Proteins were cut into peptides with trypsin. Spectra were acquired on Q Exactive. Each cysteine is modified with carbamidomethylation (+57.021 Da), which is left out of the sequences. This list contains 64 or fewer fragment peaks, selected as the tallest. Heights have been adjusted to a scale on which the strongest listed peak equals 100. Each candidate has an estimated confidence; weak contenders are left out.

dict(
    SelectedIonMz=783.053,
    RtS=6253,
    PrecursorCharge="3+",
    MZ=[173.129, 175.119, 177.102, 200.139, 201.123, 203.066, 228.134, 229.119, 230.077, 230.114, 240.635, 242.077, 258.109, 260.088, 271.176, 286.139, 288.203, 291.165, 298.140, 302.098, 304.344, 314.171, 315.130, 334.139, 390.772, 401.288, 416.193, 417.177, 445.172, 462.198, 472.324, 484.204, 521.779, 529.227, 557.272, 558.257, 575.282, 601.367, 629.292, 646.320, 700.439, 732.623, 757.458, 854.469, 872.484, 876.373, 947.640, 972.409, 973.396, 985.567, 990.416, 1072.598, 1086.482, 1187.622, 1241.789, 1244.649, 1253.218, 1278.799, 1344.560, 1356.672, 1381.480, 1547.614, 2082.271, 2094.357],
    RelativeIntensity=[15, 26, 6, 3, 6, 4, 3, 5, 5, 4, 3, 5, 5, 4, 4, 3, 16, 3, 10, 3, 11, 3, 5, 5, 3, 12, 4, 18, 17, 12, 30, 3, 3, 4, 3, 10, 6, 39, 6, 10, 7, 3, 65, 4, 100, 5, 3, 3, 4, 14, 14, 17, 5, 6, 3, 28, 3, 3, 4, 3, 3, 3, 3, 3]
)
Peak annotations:
y_1	175.12
y_2	288.20
y_3	401.29
y_4	472.32
y_5	601.37
y_6	700.44
y_7	757.46
y_8	872.48
y_9	985.57
y_10	1072.60
y_11	1187.62
y_12	1244.65
b_2	258.11
b_3	315.13
b_4	462.20
b_5	575.28
b_6	646.32
b_8	876.37
b_9	990.42
y_2-NH3	271.18
y_8-H2O	854.47
b_4-NH3	445.17
b_5-H2O	557.27
b_5-NH3	558.26
b_6-NH3	629.29
b_9-H2O	972.41
b_9-NH3	973.40
b_10-NH3	1086.48
b_13-H2O	1344.56
a_2	230.11
int. SL-CO	173.13
int. NL-CO	200.14
int. SL	201.12
int. DS	203.07
int. NL	228.13
int. LD	229.12
int. DN	230.08
int. GDS-H2O	242.08
int. GDS	260.09
int. LGD	286.14
int. ADD	302.10
int. EAL	314.17
int. EGF	334.14
Leading candidate: QEGFLADDNLGDSLDGVEALIR (near certain)
Theoretical neutral mass: 2346.1339 Da; Bond coverage: 19 of 21; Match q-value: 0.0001; Order not fixed by the main ion series: Q1-E2